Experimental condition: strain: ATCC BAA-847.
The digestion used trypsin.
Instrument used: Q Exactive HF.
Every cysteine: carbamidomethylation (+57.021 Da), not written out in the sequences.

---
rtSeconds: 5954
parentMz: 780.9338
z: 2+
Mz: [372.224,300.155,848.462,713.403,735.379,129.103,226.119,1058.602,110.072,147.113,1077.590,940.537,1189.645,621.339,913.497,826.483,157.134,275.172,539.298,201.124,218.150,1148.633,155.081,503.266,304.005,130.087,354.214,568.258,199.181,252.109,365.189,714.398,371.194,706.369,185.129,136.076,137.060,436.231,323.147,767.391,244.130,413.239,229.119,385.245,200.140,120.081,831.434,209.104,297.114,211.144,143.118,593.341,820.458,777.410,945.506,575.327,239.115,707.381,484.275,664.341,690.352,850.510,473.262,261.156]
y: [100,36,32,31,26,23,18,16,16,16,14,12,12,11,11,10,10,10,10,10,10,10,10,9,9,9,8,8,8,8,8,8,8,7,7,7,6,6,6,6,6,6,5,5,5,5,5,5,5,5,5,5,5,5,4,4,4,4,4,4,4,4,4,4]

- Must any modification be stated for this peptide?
  Modifications to report: none.

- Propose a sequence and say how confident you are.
  ALDIAHNLPLMPGAK, probability 99%

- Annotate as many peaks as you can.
  110.072	imm(H)
129.103	y1-H2O
130.087	y1-NH3
147.113	y1
155.081	internal PG
157.134	a2
185.129	b2
200.140	y2-H2O
201.124	y2-NH3
209.104	internal AH
211.144	internal LP
218.150	y2
226.119	internal PGA
229.119	internal LD
252.109	internal HN
275.172	y3
300.155	b3
323.147	internal AHN
354.214	y4-H2O
372.224	y4
385.245	a4
413.239	b4
436.231	internal IAHN
473.262	b9(2+)
484.275	b5
503.266	y5
539.298	y10(2+)
593.341	a6
621.339	b6
707.381	a7
713.403	y7
735.379	b7
826.483	y8
831.434	b8-NH3
848.462	b8
940.537	y9
945.506	b9
1058.602	b10
1077.590	y10
1148.633	y11
1189.645	b11

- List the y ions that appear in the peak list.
  y1, y2, y3, y4, y5, y7, y8, y9, y10 and y11.